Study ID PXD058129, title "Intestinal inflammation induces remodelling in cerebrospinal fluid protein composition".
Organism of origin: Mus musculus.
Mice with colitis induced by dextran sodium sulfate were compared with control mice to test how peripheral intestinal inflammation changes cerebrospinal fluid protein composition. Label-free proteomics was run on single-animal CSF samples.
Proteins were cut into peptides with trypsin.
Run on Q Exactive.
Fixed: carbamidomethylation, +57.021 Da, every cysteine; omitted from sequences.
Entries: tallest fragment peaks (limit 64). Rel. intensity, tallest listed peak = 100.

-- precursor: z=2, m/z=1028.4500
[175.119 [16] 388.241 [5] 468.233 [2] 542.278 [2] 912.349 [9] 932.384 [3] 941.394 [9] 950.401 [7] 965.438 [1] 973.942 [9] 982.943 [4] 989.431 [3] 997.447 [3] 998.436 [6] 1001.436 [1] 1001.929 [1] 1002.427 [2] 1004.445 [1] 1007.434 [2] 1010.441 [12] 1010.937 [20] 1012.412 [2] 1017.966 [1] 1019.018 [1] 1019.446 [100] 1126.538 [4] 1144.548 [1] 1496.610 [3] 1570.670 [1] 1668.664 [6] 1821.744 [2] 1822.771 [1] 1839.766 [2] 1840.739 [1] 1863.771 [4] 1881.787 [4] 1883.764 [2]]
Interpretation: GVSGSCNIDVVCPEGDGRR, carrying a sodium ion in place of a proton (+21.982 Da) at an undetermined site
Estimated confidence: weak, 40%
Could also be: anything else, weak, 60%
Matched peaks: 175.119 is y1, 388.241 is y3, 1144.548 is y10, 950.401 is y17 2+, 912.349 is b9, 1496.610 is b14, 1668.664 is b16, 1881.787 is b18, 941.394 is b18 2+, 542.278 is y5-H2O, 1126.538 is y10-H2O, 1863.771 is b18-H2O, 932.384 is b18-H2O 2+, 1019.446 is parent-H2O 2+